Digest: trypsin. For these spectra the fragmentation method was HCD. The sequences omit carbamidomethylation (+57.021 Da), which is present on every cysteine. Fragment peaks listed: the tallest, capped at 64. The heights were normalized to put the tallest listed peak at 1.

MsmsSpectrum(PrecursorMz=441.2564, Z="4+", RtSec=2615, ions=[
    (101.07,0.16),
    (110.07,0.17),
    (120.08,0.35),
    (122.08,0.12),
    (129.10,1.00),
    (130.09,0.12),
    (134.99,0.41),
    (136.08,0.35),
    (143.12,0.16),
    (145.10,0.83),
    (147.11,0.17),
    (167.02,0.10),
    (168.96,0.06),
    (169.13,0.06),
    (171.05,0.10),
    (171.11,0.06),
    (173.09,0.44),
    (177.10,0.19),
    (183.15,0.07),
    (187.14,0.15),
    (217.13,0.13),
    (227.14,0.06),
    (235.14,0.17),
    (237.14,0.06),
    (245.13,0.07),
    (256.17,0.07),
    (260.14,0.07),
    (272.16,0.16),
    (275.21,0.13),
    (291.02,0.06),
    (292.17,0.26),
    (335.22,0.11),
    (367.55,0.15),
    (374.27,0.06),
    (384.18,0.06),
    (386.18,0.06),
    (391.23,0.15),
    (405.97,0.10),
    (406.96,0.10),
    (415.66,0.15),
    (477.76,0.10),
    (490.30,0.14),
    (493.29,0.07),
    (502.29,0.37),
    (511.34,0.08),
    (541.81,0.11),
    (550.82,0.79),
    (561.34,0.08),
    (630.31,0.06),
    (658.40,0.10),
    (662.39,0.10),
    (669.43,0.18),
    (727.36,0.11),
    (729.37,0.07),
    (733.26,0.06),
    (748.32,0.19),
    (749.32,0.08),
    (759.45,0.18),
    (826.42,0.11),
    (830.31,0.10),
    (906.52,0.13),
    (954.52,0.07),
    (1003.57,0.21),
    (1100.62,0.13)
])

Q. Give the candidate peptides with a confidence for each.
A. TAVYKVPPFTFHVKK, probability 0.99

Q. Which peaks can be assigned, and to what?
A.
ion	m/z
y1-H2O	129.10
a2	145.10
y9²⁺	550.82
b2	173.09
imm(F)	120.08
imm(Y)	136.08
int(YK)	292.17
y1	147.11
imm(H)	110.07
int(AV-CO)	143.12
b3	272.16
y9³⁺	367.55
int(VYK)	391.23
int(VYKV)	490.30
y7	906.52
y9	1100.62
int(PF-CO)	217.13
y2	275.21
y1-NH3	130.09
int(PPFTFH)	727.36
y9-H2O²⁺	541.81
y5	658.40
b6	662.39
y4	511.34
int(PFTFHV)	729.37
int(PF)	245.13
int(PFTFH)	630.31
int(TFH)	386.18
y3	374.27
int(HV)	237.14
int(AV)	171.11

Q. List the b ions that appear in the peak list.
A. b2, b3 and b6.

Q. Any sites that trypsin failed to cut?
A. The peptide has 2, after K5 and K14.

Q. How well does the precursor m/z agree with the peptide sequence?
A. The calculated m/z is 441.2567, so the error is -0.7 ppm.